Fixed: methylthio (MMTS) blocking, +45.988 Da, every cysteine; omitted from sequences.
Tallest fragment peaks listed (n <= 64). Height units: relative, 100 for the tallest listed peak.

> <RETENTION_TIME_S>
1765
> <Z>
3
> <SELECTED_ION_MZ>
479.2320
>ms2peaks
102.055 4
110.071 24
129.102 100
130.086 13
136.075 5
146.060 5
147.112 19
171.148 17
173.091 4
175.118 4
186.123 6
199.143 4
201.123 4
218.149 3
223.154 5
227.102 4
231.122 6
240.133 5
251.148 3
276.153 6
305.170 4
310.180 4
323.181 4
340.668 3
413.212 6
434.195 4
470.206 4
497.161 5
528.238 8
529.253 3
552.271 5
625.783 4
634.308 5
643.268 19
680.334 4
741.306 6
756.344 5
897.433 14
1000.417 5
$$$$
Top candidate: GKHIDELDDHEK
Estimated confidence: 0.99
Close rivals: nothing close
Molecular formula: C60H94N18O23; Mass error: +0.2 ppm; Bond coverage: 9 of 11; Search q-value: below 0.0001; Protein: Deoxyhypusine synthase (DYS1, P38791); Organism: Saccharomyces cerevisiae; Neutral mass: 1434.674 Da
Fragment annotation: 129.102 y1-H2O, 110.071 H immonium, 147.112 y1, 643.268 y5, 130.086 y1-NH3, 528.238 y4, 276.153 y2, 186.123 b2, 413.212 y3, 1000.417 y8, 756.344 y6, 497.161 internal DDHE, 625.783 y10 2+, 102.055 E immonium, 434.195 y7-H2O 2+, 305.170 b3-H2O, 323.181 b3, 680.334 b6, 340.668 b6 2+

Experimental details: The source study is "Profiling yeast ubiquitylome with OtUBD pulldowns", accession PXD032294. Sample species: Saccharomyces cerevisiae. Sample conditions: material: whole cell lysate, affinity pulldown eluate; medium: YPD; time: mid-exponential phase. Proteins were cut into peptides with trypsin. Instrument used: Q Exactive.